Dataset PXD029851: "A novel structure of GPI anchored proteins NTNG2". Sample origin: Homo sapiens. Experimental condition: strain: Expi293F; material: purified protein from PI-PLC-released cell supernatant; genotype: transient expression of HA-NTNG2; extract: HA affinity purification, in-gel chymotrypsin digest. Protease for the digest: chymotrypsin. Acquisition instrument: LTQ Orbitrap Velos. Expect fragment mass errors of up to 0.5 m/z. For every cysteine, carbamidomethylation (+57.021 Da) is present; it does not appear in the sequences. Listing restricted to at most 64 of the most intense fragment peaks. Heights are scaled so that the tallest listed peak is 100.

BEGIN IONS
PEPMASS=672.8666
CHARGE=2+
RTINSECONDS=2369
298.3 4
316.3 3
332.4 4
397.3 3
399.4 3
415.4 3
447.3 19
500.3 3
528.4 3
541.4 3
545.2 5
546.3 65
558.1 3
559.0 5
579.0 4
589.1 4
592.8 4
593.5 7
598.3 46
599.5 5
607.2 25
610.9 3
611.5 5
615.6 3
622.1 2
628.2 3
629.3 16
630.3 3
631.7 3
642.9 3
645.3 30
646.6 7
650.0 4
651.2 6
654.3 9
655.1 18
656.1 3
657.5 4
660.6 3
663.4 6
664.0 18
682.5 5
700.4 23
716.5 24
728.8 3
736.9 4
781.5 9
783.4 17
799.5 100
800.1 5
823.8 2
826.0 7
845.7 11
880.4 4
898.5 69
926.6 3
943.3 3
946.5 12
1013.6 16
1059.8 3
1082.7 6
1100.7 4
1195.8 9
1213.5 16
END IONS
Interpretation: ADVLTEAVVDSIL 0.99
PTMs: none; Molecular formula: C59H101N13O22; Monoisotopic mass: 1343.7184 Da; Backbone bonds with an ion: 10 of 12; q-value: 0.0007; Source protein: T-complex protein 1 subunit zeta (CCT6A, P40227); Precursor neutral mass: 1343.719 Da
Peak annotations:
  399.4 b4
  447.3 y4
  500.3 b5
  528.4 y5-H2O
  546.3 y5
  629.3 b6
  630.3 b6 13C
  645.3 y6
  664.0 p-H2O^2+
  700.4 b7
  716.5 y7
  781.5 b8-H2O
  799.5 b8
  845.7 y8
  880.4 b9-H2O
  898.5 b9
  946.5 y9
  1013.6 b10
  1059.8 y10
  1100.7 b11
  1195.8 b12-H2O
  1213.5 b12